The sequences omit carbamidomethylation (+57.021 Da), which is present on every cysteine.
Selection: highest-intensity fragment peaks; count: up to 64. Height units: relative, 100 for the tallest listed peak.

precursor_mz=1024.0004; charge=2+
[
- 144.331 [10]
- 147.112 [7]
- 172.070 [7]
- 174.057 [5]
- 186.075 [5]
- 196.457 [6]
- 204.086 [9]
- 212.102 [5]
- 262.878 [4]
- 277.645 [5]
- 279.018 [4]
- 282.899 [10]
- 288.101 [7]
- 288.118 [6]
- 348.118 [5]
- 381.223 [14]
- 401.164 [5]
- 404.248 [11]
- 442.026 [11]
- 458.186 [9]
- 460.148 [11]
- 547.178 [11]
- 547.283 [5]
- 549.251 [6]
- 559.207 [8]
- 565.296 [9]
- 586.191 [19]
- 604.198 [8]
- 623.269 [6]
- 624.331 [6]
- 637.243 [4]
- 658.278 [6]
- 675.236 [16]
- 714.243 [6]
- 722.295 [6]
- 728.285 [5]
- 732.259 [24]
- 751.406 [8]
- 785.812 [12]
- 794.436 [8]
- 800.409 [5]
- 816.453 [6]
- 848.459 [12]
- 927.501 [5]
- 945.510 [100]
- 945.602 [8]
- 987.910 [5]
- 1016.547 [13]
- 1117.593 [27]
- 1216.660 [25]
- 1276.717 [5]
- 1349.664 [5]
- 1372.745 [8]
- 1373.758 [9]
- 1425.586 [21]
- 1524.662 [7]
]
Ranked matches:
1) [Acetyl]-MNGDSGAGVVTAPPPTTAPHK [very high, 99%]
Theoretical neutral mass: 2045.9840 Da
Intensity explained: 60%
Cleavages seen: 15 of 20
From protein: Alpha-adducin (ADD1, A0A671VUE0)
Protein positions: 1-21
Organism: Sparus aurata
Peak annotations: y1 (147.112), y3 (381.223), y7 (751.406), y8 (848.459), y9 (945.510), y10 (1016.547), y11 (1117.593), y12 (1216.660), y14 (1372.745), b1 (174.057), b2 (288.101), b4 (460.148), b5 (547.178), b6 (604.198), b7 (675.236), b8 (732.259), y9-H2O (927.501), b6-H2O (586.191), b8-H2O (714.243), int. NG (172.070), int. PPPTTA (565.296), y14 isotope (1373.758)

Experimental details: Sample source (organism): Sparus aurata. Digested with trypsin. The instrument used was Q Exactive.